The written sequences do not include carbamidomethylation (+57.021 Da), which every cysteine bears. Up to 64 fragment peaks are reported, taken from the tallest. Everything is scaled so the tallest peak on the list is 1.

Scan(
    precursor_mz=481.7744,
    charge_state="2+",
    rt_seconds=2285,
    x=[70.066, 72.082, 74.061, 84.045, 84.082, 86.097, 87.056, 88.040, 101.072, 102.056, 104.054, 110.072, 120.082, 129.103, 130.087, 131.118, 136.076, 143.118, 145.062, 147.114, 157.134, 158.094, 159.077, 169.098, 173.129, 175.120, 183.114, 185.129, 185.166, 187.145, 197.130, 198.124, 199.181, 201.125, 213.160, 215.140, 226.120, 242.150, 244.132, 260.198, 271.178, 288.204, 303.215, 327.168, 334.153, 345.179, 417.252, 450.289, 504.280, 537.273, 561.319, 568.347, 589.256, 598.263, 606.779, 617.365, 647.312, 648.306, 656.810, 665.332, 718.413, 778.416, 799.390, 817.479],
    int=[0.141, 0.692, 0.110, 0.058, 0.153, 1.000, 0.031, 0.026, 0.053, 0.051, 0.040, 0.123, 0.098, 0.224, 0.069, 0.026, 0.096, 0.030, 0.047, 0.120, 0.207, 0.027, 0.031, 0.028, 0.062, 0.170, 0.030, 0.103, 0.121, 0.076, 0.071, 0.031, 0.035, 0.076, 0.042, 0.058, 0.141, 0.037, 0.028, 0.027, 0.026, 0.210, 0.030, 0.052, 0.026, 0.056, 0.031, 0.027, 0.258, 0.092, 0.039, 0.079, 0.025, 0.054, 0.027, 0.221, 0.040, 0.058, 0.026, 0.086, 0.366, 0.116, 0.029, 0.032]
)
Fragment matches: y1 = 175.120, y2 = 288.204, y3 = 417.252, y4 = 504.280, y5 = 617.365, y6 = 718.413, y7 = 817.479, b2 = 145.062, b3 = 244.132, b4 = 345.179, y1-NH3 = 158.094, y2-NH3 = 271.178, b3-H2O = 226.120, b4-H2O = 327.168, int(VT-CO) = 173.129, int(VT-H2O) = 183.114, int(TL-CO) = 187.145, int(TL-H2O) = 197.130, int(VT) = 201.125, int(TL) = 215.140, imm. V = 72.082, imm. T = 74.061, imm. E-H2O = 84.045, imm. L/I = 86.097, imm. E = 102.056
Rank 1: GSVTLSEIR picked at isotope +1 0.90 / ALLQTMASK 0.05
More than one sequence is compatible with the scan.
PTMs: none
Chemical formula: C40H72N12O15
Calculated mass: 960.5240 Da
Matched intensity: 60%
Precursor neutral mass: 961.534 Da (M+1 peak)
Order not fixed by the main ion series: G1-S2

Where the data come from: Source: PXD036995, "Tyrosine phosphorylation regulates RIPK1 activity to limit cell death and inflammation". The sample originates from Homo sapiens. The study asks how tyrosine phosphorylation of RIPK1 regulates TNF-induced cell death and inflammation. For the proteomics part, Flag-tagged human RIPK1 was overexpressed in HEK293T cells and immunoprecipitated to identify associated proteins, including candidate kinases, by LC-MS/MS of excised gel bands. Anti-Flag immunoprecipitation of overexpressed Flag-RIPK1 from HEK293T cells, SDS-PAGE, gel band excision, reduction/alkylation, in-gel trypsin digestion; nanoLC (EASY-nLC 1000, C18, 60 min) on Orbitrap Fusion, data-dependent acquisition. The sample: strain: HEK293T; material: cells; genotype: overexpression of Flag-tagged human RIPK1; treatment: anti-Flag pull-down of Flag-RIPK1; extract: anti-Flag immunoprecipitate, in-gel tryptic digest. Digestion was done with trypsin. The instrument in this experiment was Orbitrap Fusion; ions were fragmented by HCD.